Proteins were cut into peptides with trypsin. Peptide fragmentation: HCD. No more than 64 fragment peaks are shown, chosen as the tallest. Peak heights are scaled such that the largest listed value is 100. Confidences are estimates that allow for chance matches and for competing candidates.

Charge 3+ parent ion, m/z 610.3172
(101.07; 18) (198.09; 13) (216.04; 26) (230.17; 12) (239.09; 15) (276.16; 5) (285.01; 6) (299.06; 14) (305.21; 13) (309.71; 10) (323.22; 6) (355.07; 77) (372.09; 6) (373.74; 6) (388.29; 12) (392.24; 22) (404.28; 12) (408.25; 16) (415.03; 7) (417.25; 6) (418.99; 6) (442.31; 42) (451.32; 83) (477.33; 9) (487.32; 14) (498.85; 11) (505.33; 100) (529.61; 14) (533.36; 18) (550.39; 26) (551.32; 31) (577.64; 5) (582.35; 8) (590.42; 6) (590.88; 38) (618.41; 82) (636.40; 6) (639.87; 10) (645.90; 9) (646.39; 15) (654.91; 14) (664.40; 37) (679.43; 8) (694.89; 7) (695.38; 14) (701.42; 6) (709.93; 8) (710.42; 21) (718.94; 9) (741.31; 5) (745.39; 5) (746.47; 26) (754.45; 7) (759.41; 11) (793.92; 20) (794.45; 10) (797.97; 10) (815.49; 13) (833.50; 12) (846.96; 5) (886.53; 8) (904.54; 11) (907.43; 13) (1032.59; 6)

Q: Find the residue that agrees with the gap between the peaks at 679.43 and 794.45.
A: The separation is 115.02, consistent with aspartate (D) at residue mass 115.03.

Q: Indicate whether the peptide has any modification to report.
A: Yes, the peptide is modified: a TMTpro tag on the N-terminus, oxidation on M2, phosphorylation on Y4 and a TMTpro tag on K9.

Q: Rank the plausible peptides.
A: [TMTpro]-VM[Oxidation]IY[Phospho]QDEVK[TMTpro]
Posterior probability: 0.99
Close rivals: none

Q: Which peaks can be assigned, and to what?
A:
ion	m/z
y1	451.32
b3	664.40
b2	551.32
y2	550.39
imm. Y(ph)	216.04
imm. Q	101.07
b2-CH4SO	487.32
whole tag	305.21
b4	907.43
b1	404.28
y4	794.45
y3	679.43
a3	636.40

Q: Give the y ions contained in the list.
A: y1, y2, y3 and y4.

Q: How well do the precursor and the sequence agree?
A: m/z (calc) = 610.3186; error = -2.2 ppm.

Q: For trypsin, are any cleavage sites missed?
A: No missed cleavages.

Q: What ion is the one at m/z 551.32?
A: The identity of the m/z 551.32 peak is b2: the first 2 residues (VM), charge 1+.